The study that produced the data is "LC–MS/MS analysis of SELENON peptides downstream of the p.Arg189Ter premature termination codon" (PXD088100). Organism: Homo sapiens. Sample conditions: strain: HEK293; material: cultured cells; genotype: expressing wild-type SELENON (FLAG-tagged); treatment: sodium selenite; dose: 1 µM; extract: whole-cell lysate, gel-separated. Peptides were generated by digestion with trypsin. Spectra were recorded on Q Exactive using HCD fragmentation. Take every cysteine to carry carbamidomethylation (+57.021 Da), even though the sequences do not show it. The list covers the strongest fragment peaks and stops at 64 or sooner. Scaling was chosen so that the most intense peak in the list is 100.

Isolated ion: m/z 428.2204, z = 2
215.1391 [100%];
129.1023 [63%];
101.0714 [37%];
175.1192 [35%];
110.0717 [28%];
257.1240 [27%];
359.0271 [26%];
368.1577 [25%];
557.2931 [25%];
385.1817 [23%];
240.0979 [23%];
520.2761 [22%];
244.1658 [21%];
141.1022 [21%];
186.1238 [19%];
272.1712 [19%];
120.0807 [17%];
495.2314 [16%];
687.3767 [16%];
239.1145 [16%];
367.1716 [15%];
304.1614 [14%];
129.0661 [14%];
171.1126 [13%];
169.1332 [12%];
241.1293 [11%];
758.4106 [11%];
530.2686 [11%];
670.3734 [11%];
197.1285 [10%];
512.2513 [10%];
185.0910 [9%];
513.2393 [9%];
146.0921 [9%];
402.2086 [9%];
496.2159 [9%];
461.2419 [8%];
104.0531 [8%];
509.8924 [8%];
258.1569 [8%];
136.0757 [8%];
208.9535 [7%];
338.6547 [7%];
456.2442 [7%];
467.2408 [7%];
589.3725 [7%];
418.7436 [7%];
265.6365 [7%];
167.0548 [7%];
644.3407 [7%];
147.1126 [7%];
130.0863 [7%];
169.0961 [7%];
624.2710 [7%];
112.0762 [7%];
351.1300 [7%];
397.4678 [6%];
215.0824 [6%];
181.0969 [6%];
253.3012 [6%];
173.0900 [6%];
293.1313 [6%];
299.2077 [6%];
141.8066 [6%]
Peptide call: QQQQQPV, 0.95
PTMs: none
Error: +1.9 ppm
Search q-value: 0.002
Observed mass: 854.426 Da
Order taken from the database: P6-V7
Marked peaks: 101.0714 a(1) | 197.1285 y(2)-H2O | 215.1391 y(2) | 239.1145 b(2)-H2O | 240.0979 b(2)-NH3 | 257.1240 b(2) | 367.1716 b(3)-H2O | 368.1577 b(3)-NH3 | 385.1817 b(3) | 495.2314 b(4)-H2O | 496.2159 b(4)-NH3 | 513.2393 b(4) | 624.2710 b(5)-NH3